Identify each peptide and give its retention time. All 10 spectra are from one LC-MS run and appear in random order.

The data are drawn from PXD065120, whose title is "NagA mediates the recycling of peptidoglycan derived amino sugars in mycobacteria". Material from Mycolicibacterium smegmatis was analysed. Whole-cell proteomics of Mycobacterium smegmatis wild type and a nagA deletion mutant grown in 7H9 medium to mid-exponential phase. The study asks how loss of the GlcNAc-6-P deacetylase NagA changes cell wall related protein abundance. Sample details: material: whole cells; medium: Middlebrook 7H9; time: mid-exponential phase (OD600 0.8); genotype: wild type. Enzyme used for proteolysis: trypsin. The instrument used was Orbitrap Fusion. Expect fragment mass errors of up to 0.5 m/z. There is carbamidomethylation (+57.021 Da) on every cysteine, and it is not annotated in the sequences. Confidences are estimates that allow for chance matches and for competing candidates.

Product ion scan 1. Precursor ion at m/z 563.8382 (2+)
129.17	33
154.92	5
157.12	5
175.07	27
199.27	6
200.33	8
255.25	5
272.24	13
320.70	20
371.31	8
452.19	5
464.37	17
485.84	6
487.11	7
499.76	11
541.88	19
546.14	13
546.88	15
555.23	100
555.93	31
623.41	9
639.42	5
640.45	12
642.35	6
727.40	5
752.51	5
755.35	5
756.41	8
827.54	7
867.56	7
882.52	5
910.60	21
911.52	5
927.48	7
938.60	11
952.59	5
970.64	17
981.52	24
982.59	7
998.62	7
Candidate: KAGTEIRVPR (near certain)
Fragment assignments: 555.23: prec-H2O++ | 175.07: y1 | 981.52: y9-NH3 | 910.60: y8-NH3 | 320.70: y5++ | 464.37: y8++ | 272.24: y2 | 640.45: y5 | 499.76: y9++ | 623.41: y5-NH3 | 200.33: b2 | 371.31: y3 | 756.41: b7 | 998.62: y9 | 982.59: y9-NH3 isotope | 927.48: y8 | 827.54: a8 | 255.25: y2-NH3 | 952.59: b9 | 157.12: y1-H2O | 911.52: y8-NH3 isotope | 752.51: y6-NH3
tR = 22.2 min

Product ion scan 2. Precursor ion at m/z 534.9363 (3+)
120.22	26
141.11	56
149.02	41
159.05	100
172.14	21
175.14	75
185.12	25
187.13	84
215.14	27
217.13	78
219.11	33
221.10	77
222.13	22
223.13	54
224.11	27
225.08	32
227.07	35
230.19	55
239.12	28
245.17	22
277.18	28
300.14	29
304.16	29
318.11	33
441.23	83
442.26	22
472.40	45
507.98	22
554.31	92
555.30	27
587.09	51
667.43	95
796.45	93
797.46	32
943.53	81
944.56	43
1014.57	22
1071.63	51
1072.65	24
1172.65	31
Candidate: ADMLTGAFELLHER (near certain)
Fragment assignments: 159.05: a2 | 667.43: y5 | 796.45: y6 | 554.31: y4 | 187.13: b2 | 441.23: y3 | 943.53: y7 | 221.10: y3++ | 175.14: y1 | 587.09: y10++ | 1071.63: y9 | 472.40: y7++ | 944.56: y7 isotope | 318.11: b3 | 797.46: y6 isotope | 1172.65: y10 | 300.14: b3-H2O | 304.16: y2 | 555.30: y4 isotope | 120.22: F immonium | 1072.65: y9 isotope | 507.98: y8++ | 442.26: y3 isotope | 1014.57: y8
tR = 92.4 min

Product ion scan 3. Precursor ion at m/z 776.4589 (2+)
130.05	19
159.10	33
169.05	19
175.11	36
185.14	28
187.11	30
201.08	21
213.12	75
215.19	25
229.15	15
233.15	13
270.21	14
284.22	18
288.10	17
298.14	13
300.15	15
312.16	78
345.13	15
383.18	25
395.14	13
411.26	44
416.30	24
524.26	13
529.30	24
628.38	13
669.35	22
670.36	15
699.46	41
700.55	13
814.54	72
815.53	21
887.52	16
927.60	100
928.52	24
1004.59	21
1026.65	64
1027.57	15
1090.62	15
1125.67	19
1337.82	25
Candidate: ITPDVVIDAVLAAVR (near certain)
Fragment assignments: 927.60: y9 | 312.16: b3 | 814.54: y8 | 1026.65: y10 | 699.46: y7 | 175.11: y1 | 187.11: a2 | 1337.82: y13 | 215.19: b2 | 529.30: y5 | 928.52: y9 isotope | 416.30: y4 | 669.35: y13++ | 815.53: y8 isotope | 1125.67: y11 | 284.22: a3 | 345.13: y3 | 1027.57: y10 isotope | 628.38: y6 | 700.55: y7 isotope
tR = 111.5 min

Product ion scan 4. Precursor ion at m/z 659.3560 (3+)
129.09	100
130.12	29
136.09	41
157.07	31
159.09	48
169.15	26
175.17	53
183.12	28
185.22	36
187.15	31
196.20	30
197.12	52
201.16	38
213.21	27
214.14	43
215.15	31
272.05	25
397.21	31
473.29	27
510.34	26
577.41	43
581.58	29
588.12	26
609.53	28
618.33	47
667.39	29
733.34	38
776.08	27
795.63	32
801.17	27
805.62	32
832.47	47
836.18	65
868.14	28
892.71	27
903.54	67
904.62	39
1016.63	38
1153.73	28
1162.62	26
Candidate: QLALM[+15.9949]IHHLAVDAVSWR (near certain)
Fragment assignments: 903.54: y8 | 175.17: y1 | 159.09: W immonium | 832.47: y7 | 618.33: y5 | 577.41: y10++ | 214.14: a2 | 904.62: y8 isotope | 733.34: y6 | 1016.63: y9 | 157.07: y1-H2O or b3++ | 868.14: y15++ | 1153.73: y10 | 776.08: y13++ | 892.71: b16-H2O++ | 510.34: b14+++
tR = 69.6 min

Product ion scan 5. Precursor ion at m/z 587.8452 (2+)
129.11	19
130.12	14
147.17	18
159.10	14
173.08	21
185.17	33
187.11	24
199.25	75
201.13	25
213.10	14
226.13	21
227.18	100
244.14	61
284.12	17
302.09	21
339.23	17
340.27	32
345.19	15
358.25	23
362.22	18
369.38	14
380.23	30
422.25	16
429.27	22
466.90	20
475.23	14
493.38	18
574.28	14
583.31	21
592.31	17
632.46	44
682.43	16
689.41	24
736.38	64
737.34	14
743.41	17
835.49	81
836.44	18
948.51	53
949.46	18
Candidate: ILIVGSYAGGPK (near certain)
Fragment assignments: 227.18: b2 | 835.49: y9 | 199.25: a2 | 736.38: y8 | 244.14: y2 | 948.51: y10 | 340.27: b3 | 358.25: y4 | 429.27: y5 | 583.31: b6 | 226.13: y2-H2O | 129.11: y1-H2O | 836.44: y9 isotope | 147.17: y1 | 949.46: y10 isotope | 592.31: y6 | 284.12: y3-NH3 | 574.28: y6-H2O | 737.34: y8 isotope | 475.23: y10++
tR = 53.2 min

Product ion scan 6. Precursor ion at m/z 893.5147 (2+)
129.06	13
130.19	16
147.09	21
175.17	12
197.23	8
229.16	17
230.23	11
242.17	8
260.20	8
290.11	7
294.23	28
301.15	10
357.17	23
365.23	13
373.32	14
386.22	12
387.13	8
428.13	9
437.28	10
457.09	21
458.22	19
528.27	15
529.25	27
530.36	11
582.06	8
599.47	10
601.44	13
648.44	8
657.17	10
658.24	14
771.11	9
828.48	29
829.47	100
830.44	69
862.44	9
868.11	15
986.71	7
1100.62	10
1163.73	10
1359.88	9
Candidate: VEQAPVPRPGPGEVLLK (near certain)
Fragment assignments: 357.17: b3 | 147.09: y1 | 229.16: b2 | 130.19: y1-NH3 | 373.32: y3 | 129.06: y1-H2O | 601.44: y5 | 1100.62: a11 | 428.13: b4 | 582.06: y11++ | 242.17: y2-H2O | 260.20: y2
tR = 48.4 min

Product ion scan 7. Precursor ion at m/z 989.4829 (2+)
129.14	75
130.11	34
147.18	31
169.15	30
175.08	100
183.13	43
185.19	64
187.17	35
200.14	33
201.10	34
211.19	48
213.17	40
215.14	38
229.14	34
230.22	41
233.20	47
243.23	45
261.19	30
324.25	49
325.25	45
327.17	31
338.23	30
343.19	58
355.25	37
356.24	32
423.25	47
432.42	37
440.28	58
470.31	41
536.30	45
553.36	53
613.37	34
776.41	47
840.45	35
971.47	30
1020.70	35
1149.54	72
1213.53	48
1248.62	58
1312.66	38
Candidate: IDNPLLVEEDGAVYQM[+15.9949]R (near certain)
Fragment assignments: 175.08: y1 | 343.19: b3 | 440.28: b4 | 1248.62: b12-H2O | 553.36: b5 | 211.19: b2-H2O | 1213.53: y10 | 423.25: b4-NH3 | 536.30: b5-NH3 | 1312.66: y11 | 840.45: y7 | 613.37: y4 | 201.10: a2 | 229.14: b2
tR = 78.0 min

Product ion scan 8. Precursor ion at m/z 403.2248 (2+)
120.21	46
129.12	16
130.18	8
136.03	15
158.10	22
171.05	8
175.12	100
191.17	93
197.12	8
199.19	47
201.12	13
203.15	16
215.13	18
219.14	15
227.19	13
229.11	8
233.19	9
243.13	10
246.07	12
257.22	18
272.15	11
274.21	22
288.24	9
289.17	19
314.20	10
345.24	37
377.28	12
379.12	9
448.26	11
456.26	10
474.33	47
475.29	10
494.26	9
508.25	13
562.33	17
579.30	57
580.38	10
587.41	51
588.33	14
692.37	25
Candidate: ILAMAMR (near certain)
Fragment assignments: 175.12: y1 | 579.30: y5 | 199.19: a2 | 692.37: y6 | 158.10: y1-NH3 | 289.17: y2-NH3 | 227.19: b2 | 508.25: y4 | 377.28: y3 | 580.38: y5 isotope | 288.24: y2-H2O
tR = 40.4 min

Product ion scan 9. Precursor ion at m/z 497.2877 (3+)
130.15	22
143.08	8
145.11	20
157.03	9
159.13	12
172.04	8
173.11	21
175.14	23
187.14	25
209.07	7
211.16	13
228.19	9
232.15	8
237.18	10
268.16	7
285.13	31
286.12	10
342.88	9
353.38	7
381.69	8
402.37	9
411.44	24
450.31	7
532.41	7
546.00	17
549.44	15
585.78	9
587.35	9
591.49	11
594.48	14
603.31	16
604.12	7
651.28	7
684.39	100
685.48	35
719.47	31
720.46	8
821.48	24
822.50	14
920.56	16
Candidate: ATLNGIVHPLVAER (near certain)
Fragment assignments: 684.39: y6 | 685.48: y6 isotope | 411.44: y7++ | 821.48: y7 | 175.14: y1 | 173.11: b2 | 145.11: a2 | 546.00: y10++ | 603.31: y11++ | 920.56: y8 | 549.44: b11-H2O++ | 822.50: y7 isotope | 342.88: y6++ | 587.35: y5 | 402.37: y7-H2O++ or y11+++ | 157.03: y1-H2O | 268.16: b3-H2O
tR = 49.5 min

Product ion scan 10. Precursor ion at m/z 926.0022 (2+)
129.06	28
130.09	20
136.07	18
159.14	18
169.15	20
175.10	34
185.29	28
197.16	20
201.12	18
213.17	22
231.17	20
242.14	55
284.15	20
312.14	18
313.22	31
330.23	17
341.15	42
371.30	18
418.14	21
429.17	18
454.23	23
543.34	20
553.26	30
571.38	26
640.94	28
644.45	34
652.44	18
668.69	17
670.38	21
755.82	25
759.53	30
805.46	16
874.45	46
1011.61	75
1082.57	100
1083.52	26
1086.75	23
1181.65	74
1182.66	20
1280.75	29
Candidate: AGLVTEVVAHDDLLTAAR (near certain)
Fragment assignments: 1082.57: y10 | 1011.61: y9 | 1181.65: y11 | 242.14: b3 | 874.45: y8 | 341.15: b4 | 175.10: y1 | 644.45: y6 | 313.22: a4 | 759.53: y7 | 553.26: b6-H2O | 1280.75: y12 | 640.94: y12++ | 129.06: b2 | 571.38: b6 | 1083.52: y10 isotope | 755.82: y14++ | 418.14: y4 | 670.38: b7 | 1182.66: y11 isotope | 543.34: a6 | 652.44: b7-H2O | 805.46: y15++
tR = 75.3 min